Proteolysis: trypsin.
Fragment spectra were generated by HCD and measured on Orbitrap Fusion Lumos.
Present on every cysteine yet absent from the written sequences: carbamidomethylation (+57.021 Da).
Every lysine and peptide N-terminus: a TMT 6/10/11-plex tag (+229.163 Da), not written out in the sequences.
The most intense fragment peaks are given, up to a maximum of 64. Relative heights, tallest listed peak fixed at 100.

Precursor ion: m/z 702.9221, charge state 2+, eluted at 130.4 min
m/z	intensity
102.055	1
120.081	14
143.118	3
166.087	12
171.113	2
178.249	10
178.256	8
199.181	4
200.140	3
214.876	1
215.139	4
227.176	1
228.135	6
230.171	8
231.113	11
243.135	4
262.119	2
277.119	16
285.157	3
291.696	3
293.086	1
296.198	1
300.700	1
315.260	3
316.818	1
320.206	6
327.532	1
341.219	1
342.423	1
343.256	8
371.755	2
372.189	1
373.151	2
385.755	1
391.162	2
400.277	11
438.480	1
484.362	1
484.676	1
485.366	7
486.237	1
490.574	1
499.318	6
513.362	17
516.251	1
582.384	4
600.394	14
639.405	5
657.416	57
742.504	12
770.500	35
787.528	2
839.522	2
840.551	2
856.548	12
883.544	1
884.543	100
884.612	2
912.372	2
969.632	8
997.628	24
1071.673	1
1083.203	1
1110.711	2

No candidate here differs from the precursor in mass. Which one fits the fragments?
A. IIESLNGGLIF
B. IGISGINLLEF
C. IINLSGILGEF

It's B: IGISGINLLEF. Matches among the b and y ions: 2 for A, 10 for B and 4 for C.

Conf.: high
Peak assignments:
102.055 → immonium E
120.081 → immonium F
143.118 → int. GI-CO
166.087 → y1
171.113 → int. GI
199.181 → int. LL-CO
200.140 → int. IN-CO
215.139 → int. LE-CO
227.176 → int. LL
228.135 → int. IN
230.171 → cleaved tag
243.135 → int. LE
277.119 → y2-H2O
285.157 → int. GIN
315.260 → a1
341.219 → int. INL
343.256 → b1
372.189 → int. SGIN
400.277 → b2
485.366 → a3
513.362 → b3
582.384 → b4-H2O
600.394 → b4
639.405 → b5-H2O
657.416 → b5
742.504 → a6
770.500 → b6
856.548 → a7
884.543 → b7
969.632 → a8
997.628 → b8
1110.711 → b9